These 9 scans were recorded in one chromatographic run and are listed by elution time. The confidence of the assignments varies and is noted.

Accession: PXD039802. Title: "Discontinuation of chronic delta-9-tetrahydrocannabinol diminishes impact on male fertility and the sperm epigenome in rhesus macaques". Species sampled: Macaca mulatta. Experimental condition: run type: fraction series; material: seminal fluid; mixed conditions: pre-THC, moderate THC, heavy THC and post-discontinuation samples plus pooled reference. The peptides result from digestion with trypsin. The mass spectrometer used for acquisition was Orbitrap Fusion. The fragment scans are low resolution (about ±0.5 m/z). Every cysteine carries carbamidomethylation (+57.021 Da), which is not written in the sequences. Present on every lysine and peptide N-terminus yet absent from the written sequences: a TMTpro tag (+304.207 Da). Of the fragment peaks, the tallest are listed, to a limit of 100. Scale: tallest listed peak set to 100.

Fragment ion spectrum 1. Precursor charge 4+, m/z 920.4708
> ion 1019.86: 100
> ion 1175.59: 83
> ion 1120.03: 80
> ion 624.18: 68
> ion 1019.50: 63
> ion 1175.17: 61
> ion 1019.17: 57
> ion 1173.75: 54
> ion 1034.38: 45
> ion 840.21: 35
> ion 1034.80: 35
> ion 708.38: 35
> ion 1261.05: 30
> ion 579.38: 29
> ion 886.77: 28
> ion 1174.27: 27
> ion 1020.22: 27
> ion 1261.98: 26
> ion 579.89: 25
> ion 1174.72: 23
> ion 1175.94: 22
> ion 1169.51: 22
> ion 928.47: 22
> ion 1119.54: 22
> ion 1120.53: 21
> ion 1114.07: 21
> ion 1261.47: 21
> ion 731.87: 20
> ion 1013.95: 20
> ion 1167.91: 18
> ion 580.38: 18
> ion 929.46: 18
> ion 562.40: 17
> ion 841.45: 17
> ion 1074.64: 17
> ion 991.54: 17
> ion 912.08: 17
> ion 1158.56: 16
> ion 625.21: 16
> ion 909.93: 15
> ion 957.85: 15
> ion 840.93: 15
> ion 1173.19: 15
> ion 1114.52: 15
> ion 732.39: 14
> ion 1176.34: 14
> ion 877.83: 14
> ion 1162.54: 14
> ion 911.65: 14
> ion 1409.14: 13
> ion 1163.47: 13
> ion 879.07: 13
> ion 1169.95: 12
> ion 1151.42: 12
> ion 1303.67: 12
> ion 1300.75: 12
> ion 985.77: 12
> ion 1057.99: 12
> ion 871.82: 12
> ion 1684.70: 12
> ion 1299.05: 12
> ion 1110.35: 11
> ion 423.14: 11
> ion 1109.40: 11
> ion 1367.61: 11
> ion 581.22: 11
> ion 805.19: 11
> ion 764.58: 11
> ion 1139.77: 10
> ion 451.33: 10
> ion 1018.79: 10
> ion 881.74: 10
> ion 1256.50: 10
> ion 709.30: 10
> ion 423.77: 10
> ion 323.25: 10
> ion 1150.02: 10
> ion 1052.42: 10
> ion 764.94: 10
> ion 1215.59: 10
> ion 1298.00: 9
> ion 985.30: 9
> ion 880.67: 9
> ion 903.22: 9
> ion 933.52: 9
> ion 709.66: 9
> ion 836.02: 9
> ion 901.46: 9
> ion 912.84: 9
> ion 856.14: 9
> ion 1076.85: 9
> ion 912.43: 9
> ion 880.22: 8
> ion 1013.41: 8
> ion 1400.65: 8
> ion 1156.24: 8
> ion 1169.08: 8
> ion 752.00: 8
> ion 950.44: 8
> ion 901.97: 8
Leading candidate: unassigned

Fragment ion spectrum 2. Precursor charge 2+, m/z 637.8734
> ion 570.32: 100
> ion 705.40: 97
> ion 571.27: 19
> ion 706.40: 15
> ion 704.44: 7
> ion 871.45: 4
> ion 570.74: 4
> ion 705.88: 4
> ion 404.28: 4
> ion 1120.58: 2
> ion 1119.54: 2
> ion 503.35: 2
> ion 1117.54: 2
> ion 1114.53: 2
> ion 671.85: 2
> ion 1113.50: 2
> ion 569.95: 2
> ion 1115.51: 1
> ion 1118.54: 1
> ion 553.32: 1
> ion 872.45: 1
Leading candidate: VVSDPQGIR
Confidence: high, 90%
Other possibilities: none close
PTMs: only the fixed ones; Precursor error: +0.6 ppm
Fragment ions: y5 at 570.32; b4 at 705.40; y8 at 871.45; b1 at 404.28; b2 at 503.35; y8 13C at 872.45

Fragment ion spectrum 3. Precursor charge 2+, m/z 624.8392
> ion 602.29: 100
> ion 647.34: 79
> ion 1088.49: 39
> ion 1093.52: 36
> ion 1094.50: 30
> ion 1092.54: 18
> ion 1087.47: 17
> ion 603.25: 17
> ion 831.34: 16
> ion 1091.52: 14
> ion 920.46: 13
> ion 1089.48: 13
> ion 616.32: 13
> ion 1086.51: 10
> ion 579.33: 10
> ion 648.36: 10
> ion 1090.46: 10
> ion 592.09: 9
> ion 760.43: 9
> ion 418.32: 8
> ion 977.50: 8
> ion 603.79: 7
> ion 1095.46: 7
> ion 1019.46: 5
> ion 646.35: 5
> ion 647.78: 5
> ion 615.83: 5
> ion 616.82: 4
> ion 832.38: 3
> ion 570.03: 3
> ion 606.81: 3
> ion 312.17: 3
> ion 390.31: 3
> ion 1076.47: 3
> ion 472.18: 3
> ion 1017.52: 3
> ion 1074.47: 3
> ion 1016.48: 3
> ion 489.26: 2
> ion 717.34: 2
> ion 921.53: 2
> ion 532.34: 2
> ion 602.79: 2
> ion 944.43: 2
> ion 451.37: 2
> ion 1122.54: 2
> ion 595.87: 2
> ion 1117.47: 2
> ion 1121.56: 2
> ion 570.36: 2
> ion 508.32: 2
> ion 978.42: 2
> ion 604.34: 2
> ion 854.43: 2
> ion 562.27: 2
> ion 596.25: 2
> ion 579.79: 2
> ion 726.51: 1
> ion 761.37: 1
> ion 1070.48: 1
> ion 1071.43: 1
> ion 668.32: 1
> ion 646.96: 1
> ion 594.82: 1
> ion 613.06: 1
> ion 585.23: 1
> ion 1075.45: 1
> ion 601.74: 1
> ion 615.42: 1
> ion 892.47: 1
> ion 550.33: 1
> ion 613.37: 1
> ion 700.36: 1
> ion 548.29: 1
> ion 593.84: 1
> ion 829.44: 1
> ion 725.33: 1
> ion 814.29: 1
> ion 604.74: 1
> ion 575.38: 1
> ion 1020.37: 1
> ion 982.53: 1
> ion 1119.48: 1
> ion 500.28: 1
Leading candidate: no reliable match

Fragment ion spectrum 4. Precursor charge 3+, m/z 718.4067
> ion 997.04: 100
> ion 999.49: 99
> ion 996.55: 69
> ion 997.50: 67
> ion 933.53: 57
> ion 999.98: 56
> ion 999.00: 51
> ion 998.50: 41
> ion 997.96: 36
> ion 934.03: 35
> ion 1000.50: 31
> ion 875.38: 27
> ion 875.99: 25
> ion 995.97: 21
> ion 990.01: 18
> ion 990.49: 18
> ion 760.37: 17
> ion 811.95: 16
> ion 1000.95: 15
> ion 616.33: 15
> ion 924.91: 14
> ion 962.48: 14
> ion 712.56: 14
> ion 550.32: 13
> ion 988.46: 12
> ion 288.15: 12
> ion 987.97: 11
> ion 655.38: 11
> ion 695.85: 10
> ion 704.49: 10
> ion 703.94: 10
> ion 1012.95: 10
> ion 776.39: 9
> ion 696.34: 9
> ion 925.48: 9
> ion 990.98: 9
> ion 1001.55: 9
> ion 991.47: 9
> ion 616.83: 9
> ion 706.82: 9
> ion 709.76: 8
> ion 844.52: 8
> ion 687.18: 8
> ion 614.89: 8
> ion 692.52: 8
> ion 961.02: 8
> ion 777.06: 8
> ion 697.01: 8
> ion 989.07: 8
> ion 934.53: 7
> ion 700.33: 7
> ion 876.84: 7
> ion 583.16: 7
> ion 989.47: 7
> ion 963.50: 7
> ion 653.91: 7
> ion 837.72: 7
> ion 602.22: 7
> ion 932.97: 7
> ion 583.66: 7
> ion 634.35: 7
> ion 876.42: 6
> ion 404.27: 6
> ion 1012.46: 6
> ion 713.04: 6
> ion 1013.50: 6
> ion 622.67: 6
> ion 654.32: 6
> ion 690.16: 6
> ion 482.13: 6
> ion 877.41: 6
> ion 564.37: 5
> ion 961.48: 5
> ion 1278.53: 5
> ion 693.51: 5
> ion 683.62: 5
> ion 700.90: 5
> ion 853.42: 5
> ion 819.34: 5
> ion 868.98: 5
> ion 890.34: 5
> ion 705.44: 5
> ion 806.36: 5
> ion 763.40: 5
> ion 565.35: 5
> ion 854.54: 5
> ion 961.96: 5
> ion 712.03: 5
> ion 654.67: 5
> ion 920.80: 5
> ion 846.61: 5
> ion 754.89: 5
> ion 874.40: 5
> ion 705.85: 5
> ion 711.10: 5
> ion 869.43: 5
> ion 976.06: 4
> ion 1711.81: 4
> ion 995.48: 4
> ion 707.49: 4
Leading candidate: VTEENKELANELR
Confidence: high, 95%
Other possibilities: none close
PTMs: only the fixed ones; Precursor error: -0.1 ppm
Fragment ions: b11^2 at 933.53; y12^2 at 875.38; b12^2 at 990.01; y10^2 at 760.37; b9^2 at 811.95; b3-18 at 616.33; b11-18^2 or b11-17^2 at 924.91; precursor-18^3 at 712.56; y11^3 at 550.32; y2 at 288.15; b6^2 at 655.38; y9^2 at 695.85; b8^2 at 776.39; y7 at 844.52; y9-18^2 at 687.18; y5 at 602.22; b3 at 634.35; b1 at 404.27; b10^2 at 868.98; b4 at 763.40

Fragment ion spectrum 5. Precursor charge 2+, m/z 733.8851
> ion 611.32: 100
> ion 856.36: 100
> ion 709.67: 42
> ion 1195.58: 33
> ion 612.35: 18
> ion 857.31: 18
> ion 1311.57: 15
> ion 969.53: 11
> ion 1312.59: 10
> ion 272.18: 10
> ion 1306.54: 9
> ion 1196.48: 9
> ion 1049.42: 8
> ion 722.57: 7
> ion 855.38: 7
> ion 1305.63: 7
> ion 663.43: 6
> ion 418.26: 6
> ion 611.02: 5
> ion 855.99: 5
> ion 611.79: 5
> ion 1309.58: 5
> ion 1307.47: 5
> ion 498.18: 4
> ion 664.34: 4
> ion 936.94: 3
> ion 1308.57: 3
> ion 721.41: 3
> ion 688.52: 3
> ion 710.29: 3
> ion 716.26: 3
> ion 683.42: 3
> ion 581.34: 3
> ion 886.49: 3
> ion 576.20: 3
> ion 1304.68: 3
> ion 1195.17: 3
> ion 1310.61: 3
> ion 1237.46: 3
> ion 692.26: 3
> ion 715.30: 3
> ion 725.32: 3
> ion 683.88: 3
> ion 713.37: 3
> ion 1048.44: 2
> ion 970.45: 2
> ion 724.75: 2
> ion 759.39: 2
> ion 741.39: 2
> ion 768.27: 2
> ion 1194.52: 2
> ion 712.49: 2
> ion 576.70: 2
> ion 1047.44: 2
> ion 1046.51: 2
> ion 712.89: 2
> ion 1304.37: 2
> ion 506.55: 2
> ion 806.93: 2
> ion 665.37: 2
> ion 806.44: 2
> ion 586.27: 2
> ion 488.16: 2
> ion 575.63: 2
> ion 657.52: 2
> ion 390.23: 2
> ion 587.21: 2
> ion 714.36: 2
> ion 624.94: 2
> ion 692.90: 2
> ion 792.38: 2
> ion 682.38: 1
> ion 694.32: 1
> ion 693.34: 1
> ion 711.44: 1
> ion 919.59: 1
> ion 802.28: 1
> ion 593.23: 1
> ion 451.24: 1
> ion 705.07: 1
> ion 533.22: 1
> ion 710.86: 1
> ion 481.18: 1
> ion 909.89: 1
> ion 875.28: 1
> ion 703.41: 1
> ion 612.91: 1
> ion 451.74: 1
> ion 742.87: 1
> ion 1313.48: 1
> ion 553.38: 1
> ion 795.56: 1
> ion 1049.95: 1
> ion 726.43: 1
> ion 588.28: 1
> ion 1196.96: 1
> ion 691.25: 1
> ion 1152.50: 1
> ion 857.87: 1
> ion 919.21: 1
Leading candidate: not identified

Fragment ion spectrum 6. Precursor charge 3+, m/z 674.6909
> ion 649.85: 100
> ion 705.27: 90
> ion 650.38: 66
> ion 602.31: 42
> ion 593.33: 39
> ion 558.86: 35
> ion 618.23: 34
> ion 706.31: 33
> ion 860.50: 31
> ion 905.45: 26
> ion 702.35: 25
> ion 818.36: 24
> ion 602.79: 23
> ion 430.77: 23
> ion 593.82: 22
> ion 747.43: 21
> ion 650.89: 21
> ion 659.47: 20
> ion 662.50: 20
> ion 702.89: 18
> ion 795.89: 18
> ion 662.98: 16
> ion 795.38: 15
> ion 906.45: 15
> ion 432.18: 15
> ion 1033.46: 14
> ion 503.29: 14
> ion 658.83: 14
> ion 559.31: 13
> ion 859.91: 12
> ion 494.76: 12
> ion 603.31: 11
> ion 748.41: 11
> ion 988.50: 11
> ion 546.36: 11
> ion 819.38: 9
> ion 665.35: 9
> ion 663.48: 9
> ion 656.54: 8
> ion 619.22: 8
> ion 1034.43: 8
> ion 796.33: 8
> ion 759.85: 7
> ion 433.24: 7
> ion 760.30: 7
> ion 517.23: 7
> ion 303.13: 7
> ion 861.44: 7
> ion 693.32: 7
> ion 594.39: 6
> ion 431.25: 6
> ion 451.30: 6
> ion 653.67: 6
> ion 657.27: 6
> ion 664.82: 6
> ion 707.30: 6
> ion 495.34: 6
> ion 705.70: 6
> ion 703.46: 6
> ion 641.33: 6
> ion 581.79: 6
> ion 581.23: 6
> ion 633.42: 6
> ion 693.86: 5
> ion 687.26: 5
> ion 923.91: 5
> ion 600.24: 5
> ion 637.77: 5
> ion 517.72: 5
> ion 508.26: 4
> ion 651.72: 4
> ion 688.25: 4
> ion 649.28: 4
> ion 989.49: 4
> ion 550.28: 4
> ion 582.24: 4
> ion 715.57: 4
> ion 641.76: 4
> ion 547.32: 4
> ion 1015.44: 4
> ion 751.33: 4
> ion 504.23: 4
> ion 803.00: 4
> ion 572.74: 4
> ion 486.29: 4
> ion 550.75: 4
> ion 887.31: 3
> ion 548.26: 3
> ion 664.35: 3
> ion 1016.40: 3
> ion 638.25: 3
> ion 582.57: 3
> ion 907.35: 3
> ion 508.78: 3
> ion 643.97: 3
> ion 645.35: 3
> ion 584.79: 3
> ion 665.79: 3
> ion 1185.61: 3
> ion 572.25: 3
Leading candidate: no reliable match

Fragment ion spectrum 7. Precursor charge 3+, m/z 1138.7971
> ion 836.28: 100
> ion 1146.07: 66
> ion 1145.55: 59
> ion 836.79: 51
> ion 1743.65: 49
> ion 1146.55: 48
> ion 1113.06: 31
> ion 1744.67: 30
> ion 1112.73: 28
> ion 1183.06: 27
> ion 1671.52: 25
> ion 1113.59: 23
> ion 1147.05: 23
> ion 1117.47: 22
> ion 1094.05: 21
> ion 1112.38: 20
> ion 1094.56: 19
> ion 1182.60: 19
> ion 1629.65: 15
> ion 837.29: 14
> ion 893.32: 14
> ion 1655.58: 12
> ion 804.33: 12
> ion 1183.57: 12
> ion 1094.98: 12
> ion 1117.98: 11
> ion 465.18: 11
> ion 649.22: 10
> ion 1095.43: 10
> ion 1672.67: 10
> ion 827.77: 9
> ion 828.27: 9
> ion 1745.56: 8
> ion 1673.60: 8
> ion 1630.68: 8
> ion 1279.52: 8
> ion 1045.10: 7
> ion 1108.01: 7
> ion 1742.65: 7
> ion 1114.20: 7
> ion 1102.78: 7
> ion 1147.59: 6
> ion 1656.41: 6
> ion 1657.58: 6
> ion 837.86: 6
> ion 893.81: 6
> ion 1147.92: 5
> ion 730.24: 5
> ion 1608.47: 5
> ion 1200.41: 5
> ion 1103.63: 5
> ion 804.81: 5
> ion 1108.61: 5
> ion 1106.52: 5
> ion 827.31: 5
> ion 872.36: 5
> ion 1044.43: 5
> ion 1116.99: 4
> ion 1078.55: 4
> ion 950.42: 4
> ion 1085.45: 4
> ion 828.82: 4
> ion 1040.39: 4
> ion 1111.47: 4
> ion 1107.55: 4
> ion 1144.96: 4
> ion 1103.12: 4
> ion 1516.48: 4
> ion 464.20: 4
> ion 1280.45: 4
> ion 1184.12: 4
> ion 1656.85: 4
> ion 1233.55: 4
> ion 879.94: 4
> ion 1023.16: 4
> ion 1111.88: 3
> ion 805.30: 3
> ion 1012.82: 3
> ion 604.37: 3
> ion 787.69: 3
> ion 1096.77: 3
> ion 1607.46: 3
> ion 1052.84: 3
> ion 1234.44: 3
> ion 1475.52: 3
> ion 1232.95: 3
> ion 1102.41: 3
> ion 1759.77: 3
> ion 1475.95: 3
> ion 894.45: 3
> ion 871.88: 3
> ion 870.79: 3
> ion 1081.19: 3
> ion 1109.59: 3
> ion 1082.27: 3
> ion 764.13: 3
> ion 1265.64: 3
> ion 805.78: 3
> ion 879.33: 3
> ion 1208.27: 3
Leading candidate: CPPAYGQCM[Oxidation]MLNPPNYCEM[Oxidation]DGQCER
Confidence: low, 55%
Other possibilities: CPPAYGQCMM[Oxidation]LNPPNYCEM[Oxidation]DGQCER (low, 40%)
Same sequence; the site is what is uncertain.
Fragment ions (first sequence): y13^2 at 836.28; b12 at 1743.65; b12 13C at 1744.67; y13 at 1671.52; b11 at 1629.65; b5 or y14^2 at 893.32; b1 at 465.18; y5 at 649.22; y13 13C at 1672.67; y13-17^2 or y13-18^2 at 827.77; b11 13C at 1630.68; b16^2 at 1108.01; b4 at 730.24; y9 at 1200.41; b12^2 at 872.36; b7 at 1078.55; b6 at 950.42; y8 at 1040.39; b10 at 1516.48; y3 at 464.20; y12^2 at 787.69; y24^2 at 1475.52; y19^2 at 1232.95; y6 at 764.13

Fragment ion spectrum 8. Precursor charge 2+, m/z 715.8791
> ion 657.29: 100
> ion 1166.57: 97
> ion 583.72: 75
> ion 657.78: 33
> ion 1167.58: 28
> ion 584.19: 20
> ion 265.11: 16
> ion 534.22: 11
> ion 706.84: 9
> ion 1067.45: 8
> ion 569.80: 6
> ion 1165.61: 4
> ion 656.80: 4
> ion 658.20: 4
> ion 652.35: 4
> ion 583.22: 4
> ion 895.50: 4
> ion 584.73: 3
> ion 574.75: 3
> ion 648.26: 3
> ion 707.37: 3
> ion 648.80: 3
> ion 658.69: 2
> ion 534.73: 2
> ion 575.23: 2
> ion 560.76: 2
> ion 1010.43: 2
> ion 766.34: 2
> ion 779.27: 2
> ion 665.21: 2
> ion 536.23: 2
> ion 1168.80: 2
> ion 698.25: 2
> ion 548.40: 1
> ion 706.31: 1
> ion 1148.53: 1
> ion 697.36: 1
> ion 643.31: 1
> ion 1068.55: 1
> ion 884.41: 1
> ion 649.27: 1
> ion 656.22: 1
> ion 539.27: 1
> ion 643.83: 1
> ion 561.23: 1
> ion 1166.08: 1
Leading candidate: no reliable match

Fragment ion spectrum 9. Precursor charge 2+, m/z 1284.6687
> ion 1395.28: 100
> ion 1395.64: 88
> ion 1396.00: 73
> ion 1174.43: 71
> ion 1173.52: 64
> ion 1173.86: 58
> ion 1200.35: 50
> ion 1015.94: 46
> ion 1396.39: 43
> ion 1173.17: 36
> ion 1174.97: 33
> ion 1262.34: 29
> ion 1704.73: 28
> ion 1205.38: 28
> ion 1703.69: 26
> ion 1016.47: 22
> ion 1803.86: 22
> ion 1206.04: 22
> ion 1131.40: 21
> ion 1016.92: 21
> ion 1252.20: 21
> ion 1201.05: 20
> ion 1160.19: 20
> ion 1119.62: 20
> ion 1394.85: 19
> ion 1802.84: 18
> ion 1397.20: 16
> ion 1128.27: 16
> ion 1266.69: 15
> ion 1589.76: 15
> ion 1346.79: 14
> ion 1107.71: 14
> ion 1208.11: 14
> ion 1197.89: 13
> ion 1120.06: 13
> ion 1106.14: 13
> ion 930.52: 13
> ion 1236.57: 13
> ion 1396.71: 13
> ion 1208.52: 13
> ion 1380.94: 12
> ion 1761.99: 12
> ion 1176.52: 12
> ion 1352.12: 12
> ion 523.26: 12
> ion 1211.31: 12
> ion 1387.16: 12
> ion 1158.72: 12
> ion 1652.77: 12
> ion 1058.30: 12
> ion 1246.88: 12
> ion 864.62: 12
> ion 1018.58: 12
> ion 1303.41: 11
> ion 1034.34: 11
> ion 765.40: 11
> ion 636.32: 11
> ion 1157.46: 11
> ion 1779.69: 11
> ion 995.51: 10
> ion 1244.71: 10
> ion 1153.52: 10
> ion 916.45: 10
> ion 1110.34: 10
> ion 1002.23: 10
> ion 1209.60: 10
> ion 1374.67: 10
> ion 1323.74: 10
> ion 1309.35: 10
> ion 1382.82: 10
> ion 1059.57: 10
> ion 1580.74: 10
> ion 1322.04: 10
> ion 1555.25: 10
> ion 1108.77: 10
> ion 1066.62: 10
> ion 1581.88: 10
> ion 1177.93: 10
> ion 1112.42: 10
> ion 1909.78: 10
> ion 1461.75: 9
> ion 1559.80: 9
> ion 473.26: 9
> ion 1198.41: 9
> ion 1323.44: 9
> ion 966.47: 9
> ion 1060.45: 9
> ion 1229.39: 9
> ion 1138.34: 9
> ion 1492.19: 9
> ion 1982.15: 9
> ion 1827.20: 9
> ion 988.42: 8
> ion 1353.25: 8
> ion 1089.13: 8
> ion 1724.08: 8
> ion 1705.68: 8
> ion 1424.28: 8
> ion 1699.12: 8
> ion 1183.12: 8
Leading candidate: none found